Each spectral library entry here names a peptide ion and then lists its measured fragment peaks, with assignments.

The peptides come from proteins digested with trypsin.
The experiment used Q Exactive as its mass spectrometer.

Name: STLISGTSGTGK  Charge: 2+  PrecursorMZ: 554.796
productMz 161.092; intensity 7; ion a2
productMz 171.076; intensity 17; ion b2-H2O
productMz 176.901; intensity 7
productMz 189.087; intensity 14; ion b2
productMz 199.181; intensity 13
productMz 256.164; intensity 8
productMz 284.160; intensity 77; ion b3-H2O
productMz 302.172; intensity 11; ion b3
productMz 305.182; intensity 13; ion y3
productMz 362.206; intensity 11; ion y4
productMz 449.236; intensity 18; ion y5
productMz 607.308; intensity 27; ion y7
productMz 694.336; intensity 100; ion y8
productMz 807.418; intensity 35; ion y9
productMz 920.504; intensity 12; ion y10
Reliability: 0.99

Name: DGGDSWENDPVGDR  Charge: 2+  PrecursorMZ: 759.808
productMz 159.091; intensity 7; ion imm W
productMz 173.056; intensity 8; ion b2
productMz 175.118; intensity 17; ion y1
productMz 178.315; intensity 4
productMz 230.078; intensity 10; ion b3
productMz 274.119; intensity 5; ion internal-SW
productMz 345.098; intensity 6; ion b4
productMz 347.167; intensity 18; ion y3
productMz 432.136; intensity 6; ion b5
productMz 543.288; intensity 100; ion y5
productMz 600.210; intensity 5; ion b6-H2O
productMz 658.309; intensity 6; ion y6
productMz 747.707; intensity 7
productMz 772.350; intensity 29; ion y7
productMz 901.408; intensity 29; ion y8
productMz 1087.476; intensity 28; ion y9
productMz 1174.504; intensity 15; ion y10
Reliability: 0.99

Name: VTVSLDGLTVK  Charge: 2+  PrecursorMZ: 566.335
productMz 173.128; intensity 81; ion a2
productMz 183.113; intensity 42; ion b2-H2O
productMz 185.164; intensity 7
productMz 201.123; intensity 64; ion b2
productMz 246.180; intensity 8; ion y2
productMz 282.180; intensity 10; ion b3-H2O
productMz 299.076; intensity 15
productMz 301.073; intensity 8
productMz 347.231; intensity 13; ion y3
productMz 435.331; intensity 10
productMz 517.335; intensity 41; ion y5
productMz 548.416; intensity 56
productMz 632.366; intensity 26; ion y6
productMz 745.441; intensity 16; ion y7
productMz 746.887; intensity 16
productMz 832.478; intensity 100; ion y8
productMz 931.545; intensity 34; ion y9
productMz 1032.591; intensity 24; ion y10
Reliability: 0.99

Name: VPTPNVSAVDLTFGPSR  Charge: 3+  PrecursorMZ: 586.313
productMz 171.148; intensity 10
productMz 175.118; intensity 17; ion y1
productMz 177.102; intensity 13
productMz 187.144; intensity 9; ion internal-LT-CO
productMz 201.123; intensity 14
productMz 212.101; intensity 15; ion internal-PN
productMz 215.138; intensity 22; ion internal-LT
productMz 221.128; intensity 12
productMz 223.107; intensity 11
productMz 243.133; intensity 24
productMz 271.933; intensity 18
productMz 282.150; intensity 13; ion y5^2
productMz 288.203; intensity 18
productMz 359.202; intensity 20; ion y3
productMz 387.271; intensity 14
productMz 390.967; intensity 16
productMz 392.965; intensity 24
productMz 416.224; intensity 100; ion y4
productMz 493.869; intensity 23
productMz 563.295; intensity 73; ion y5
productMz 664.338; intensity 67; ion y6
productMz 717.397; intensity 16
productMz 747.737; intensity 20
productMz 766.409; intensity 60; ion b8
productMz 865.466; intensity 15
productMz 892.451; intensity 16; ion y8
productMz 980.497; intensity 55; ion b10
Reliability: 0.99

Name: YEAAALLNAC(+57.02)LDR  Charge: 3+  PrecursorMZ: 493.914
productMz 165.983; intensity 15
productMz 175.118; intensity 69; ion y1
productMz 293.111; intensity 23; ion b2
productMz 299.073; intensity 100
productMz 300.910; intensity 22
productMz 301.069; intensity 29
productMz 403.232; intensity 32; ion y3
productMz 475.828; intensity 29
productMz 495.833; intensity 81
productMz 563.258; intensity 64; ion y4
productMz 634.298; intensity 74; ion y5
productMz 635.293; intensity 27
productMz 747.656; intensity 26
productMz 748.339; intensity 84; ion y6
Reliability: 0.99

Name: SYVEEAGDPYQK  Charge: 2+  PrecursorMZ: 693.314
productMz 160.076; intensity 3
productMz 178.086; intensity 3
productMz 201.124; intensity 9; ion internal-VE-CO
productMz 223.107; intensity 100; ion a2
productMz 223.128; intensity 5
productMz 229.118; intensity 16; ion internal-VE
productMz 233.128; intensity 5; ion internal-PY-CO
productMz 235.143; intensity 3
productMz 251.102; intensity 61; ion b2
productMz 251.126; intensity 4
productMz 257.160; intensity 5; ion y2-H2O
productMz 258.145; intensity 11; ion y2-NH3
productMz 259.092; intensity 4; ion internal-EE
productMz 261.124; intensity 4; ion internal-PY
productMz 275.172; intensity 11; ion y2
productMz 350.171; intensity 11; ion b3
productMz 358.159; intensity 4; ion internal-VEE
productMz 389.182; intensity 14; ion internal-PYQ
productMz 438.236; intensity 10; ion y3
productMz 535.286; intensity 99; ion y4
productMz 665.328; intensity 4
productMz 707.336; intensity 18; ion y6
productMz 778.371; intensity 21; ion y7
productMz 907.420; intensity 15; ion y8
productMz 1036.459; intensity 23; ion y9
productMz 1135.530; intensity 10; ion y10
Reliability: 0.99